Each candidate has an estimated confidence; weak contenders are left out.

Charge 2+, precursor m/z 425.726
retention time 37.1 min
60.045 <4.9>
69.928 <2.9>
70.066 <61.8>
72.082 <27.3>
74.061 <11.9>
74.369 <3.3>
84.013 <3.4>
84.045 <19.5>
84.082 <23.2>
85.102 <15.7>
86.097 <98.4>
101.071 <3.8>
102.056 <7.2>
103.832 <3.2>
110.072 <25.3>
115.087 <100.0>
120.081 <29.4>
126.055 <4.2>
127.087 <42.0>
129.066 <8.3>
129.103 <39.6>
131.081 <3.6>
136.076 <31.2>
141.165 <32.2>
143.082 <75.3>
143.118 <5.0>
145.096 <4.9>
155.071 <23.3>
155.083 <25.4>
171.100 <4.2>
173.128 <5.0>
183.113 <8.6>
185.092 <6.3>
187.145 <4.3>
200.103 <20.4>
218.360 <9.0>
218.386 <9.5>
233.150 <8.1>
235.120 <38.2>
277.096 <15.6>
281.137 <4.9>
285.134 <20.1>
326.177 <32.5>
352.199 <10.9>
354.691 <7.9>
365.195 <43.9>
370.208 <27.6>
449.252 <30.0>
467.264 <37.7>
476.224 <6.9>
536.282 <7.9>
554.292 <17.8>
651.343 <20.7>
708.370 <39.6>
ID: AAGPSPHTL (99%)
Mods: none
Theoretical neutral mass: 849.4345 Da
Backbone bonds with an ion: 6 of 8
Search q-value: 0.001
From protein: Rho GTPase-activating protein 17 (ARHGAP17, Q68EM7)
Residues: 621-629
Order not shown by the fragments: T8-L9
Fragment annotation: imm(S) = 60.045, imm(P) = 70.066, imm(T) = 74.061, imm(L/I) = 86.097, int(AG-CO) = 101.071, imm(H) = 110.072, a2 = 115.087, int(GP-CO) = 127.087, int(AG) = 129.066, b2 = 143.082, int(GP) = 155.083, int(PS) = 185.092, b3 = 200.103, y2 = 233.150, int(PH) = 235.120, y6++ = 326.177, y3-H2O = 352.199, y7++ = 354.691, y3 = 370.208, y4-H2O = 449.252, y4 = 467.264, y5-H2O = 536.282, y5 = 554.292, y6 = 651.343, y7 = 708.370

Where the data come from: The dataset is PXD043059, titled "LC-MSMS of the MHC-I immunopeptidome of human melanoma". Sample: Homo sapiens. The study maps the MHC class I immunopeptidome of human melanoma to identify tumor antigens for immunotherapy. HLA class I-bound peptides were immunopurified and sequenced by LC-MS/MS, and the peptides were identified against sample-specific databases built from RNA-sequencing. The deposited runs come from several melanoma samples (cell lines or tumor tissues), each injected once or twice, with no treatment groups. The sample: extract: MHC class I immunoprecipitated peptides. Take into account that no protease digestion was applied to these peptides. The mass spectrometer was orbitrap.